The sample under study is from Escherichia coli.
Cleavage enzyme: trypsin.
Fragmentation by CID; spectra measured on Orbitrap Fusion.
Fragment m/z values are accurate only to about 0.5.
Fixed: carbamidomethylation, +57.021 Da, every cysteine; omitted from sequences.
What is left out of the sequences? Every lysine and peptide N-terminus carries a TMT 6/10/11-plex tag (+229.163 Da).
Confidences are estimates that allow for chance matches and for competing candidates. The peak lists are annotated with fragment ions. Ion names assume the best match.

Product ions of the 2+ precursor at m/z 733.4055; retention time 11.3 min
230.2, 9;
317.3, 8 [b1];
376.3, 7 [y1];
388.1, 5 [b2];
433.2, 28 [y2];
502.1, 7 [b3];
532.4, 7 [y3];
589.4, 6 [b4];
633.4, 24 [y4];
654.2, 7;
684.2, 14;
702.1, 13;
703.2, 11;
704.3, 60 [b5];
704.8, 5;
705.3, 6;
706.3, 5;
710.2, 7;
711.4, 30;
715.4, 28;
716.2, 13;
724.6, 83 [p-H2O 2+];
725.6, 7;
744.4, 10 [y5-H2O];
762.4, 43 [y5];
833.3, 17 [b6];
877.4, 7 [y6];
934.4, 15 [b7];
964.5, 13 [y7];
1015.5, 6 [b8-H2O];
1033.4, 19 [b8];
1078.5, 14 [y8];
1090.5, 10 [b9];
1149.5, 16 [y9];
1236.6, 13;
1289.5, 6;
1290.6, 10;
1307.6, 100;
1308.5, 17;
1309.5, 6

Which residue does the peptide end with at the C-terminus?
Lysine, i.e. K.

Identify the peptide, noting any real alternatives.
SANSDETVGK, 99%

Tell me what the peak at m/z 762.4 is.
Peak at m/z 762.4, assigned y5: the last 5 residues (ETVGK), charge 1+.

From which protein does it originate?
Chaperonin GroEL (groEL, P0A6F7), residues 151 to 160.

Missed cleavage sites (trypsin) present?
There are none.

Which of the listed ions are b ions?
b1, b2, b3, b4, b5, b6, b7, b8 and b9.